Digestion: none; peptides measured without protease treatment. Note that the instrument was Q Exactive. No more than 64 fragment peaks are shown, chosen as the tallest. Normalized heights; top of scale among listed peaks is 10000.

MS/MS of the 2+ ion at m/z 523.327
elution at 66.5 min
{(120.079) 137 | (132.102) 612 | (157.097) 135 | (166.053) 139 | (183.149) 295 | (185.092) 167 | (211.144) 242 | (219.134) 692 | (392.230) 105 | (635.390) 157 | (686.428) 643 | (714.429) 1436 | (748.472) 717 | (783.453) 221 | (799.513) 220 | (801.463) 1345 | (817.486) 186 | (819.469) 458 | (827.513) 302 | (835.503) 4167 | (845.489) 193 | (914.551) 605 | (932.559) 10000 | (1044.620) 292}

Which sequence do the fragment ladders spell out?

The precursor has m/z 523.327 and charge 2+, which gives a neutral mass of 1044.639 Da.

The y ladder begins at 19.018 (water plus a proton) and is read from the C-terminus:
y1 132.102: +113.084 = L/I
y2 219.134: +87.032 = S
y(n) 635.390: +416.256 = a gap that this step does not resolve
y(n) 748.472: +113.082 = L/I
y(n) 835.503: +87.031 = S
y(n) 932.559: +97.056 = P
What remains between the final y ion and the whole peptide (MH+)? 113.09 = L/I

We read the b series from the N-terminus, starting from a proton (1.007):
b2 211.144: +210.137 = perhaps L/I + P (order unknown)
b(n) 714.429: +503.285 = a gap that this step does not resolve
b(n) 827.513: +113.084 = L/I
b(n) 914.551: +87.038 = S
Remainder from the last b ion to MH+ minus water: 113.09 = L/I

Across the two ladders, b 714.429 to the complement of y 635.390: 303.16 = perhaps F + R (order unknown)

So far the sequence reads LPSL{303.16}LSL, with masses in place of the unread parts. L stands for leucine or isoleucine, which have the same mass.

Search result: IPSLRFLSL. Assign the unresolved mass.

303.16 = RF (calculated 303.170)
Whole peptide: calculated 1044.633 Da, measured 1044.639.

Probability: 99%
Identified fragments: 132.102 = y1 | 219.134 = y2 | 635.390 = y5 | 748.472 = y6 | 835.503 = y7 | 932.559 = y8 | 211.144 = b2 | 714.429 = b6 | 827.513 = b7 | 914.551 = b8 | 817.486 = y7-H2O | 183.149 = a2 | 799.513 = a7 | 157.097 = int PS-CO | 185.092 = int PS | 120.079 = imm(F)